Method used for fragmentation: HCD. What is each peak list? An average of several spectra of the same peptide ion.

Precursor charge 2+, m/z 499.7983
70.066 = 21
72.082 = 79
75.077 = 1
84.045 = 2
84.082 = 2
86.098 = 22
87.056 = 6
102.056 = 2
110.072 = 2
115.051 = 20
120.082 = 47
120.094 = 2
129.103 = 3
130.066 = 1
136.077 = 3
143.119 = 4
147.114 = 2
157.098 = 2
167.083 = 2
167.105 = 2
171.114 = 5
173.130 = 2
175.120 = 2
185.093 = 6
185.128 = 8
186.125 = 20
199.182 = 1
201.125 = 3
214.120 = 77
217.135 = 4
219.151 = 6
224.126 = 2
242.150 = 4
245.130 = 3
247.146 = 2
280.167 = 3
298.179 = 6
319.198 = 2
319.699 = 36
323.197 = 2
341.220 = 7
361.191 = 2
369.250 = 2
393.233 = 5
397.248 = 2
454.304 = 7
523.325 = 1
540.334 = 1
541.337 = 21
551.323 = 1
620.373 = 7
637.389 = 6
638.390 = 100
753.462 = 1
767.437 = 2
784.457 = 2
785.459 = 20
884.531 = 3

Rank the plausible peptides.
NVFPPRLR - 95%

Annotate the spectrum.
- 70.066: P immonium
- 72.082: V immonium
- 86.098: L/I immonium
- 87.056: a1
- 120.082: F immonium
- 175.120: y1
- 186.125: a2
- 214.120: b2
- 319.699: y5^2
- 361.191: b3
- 393.233: y6^2
- 541.337: y4
- 638.390: y5
- 785.459: y6
- 884.531: y7

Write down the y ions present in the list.
y1, y4, y5, y6 and y7.

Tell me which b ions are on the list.
b2 and b3.

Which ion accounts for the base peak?
For m/z 638.390, the assignment is y5: the last 5 residues (PPRLR), charge 1+.

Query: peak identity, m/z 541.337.
The peak at m/z 541.337 belongs to y4, i.e. the last 4 residues (PRLR), charge 1+.